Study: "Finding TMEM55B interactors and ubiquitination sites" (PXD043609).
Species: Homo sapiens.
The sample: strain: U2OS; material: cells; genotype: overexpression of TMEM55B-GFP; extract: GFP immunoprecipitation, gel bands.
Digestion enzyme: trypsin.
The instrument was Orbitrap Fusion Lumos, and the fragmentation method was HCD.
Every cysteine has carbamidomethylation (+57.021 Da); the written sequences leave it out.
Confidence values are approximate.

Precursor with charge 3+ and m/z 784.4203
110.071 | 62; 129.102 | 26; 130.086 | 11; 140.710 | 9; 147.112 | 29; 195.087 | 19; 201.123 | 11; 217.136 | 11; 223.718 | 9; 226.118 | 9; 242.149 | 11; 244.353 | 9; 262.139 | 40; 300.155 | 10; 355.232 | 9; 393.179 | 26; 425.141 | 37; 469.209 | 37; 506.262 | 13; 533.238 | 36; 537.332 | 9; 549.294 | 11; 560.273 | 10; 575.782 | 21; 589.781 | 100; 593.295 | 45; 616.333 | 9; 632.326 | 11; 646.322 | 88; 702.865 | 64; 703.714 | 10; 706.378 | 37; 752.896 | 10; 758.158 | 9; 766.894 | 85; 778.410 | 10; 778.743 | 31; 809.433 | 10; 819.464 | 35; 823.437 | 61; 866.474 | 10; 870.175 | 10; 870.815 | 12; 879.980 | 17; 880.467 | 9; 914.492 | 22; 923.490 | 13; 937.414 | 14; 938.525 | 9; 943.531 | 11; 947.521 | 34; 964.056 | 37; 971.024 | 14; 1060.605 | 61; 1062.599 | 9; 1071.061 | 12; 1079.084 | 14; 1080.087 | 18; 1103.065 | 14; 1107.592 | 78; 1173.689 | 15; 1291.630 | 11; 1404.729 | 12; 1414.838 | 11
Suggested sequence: HGDDLRQDQLILQIISLMDK
How sure: 99%
Also possible: n/a
Modifications: none
Formula: C101H171N29O33S
Calculated mass: 2350.2315 Da
Precursor mass error: +3.2 ppm
Bonds covered: 15 of 19
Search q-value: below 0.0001
Protein match: Phosphatidylinositol 3-kinase catalytic subunit type 3 (PIK3C3, Q8NEB9)
Taxon: Homo sapiens
Measured neutral mass: 2350.239 Da
Order not shown by the fragments: L5-D8
Labelled peaks: 110.07 (imm. H), 129.10 (y1-H2O), 130.09 (y1-NH3), 147.11 (y1), 195.09 (b2), 201.12 (int IS), 242.15 (int QL), 262.14 (y2), 355.23 (int QLI), 393.18 (y3), 425.14 (b4), 469.21 (b8^2), 506.26 (y4), 533.24 (b9^2), 589.78 (b10^2), 593.30 (y5), 646.32 (b11^2), 702.87 (b12^2), 706.38 (y6), 766.89 (b13^2), 778.41 (precursor-H2O^3), 778.74 (precursor-NH3^3), 819.46 (y7), 823.44 (b14^2), 879.98 (b15^2), 914.49 (b16-H2O^2), 923.49 (b16^2), 937.41 (b8), 947.52 (y8), 964.06 (y16^2), 971.02 (b17-H2O^2), 1060.61 (y9), 1079.08 (y18^2), 1103.07 (b19^2), 1107.59 (y19^2), 1173.69 (y10), 1291.63 (b11), 1404.73 (b12), 1414.84 (y12)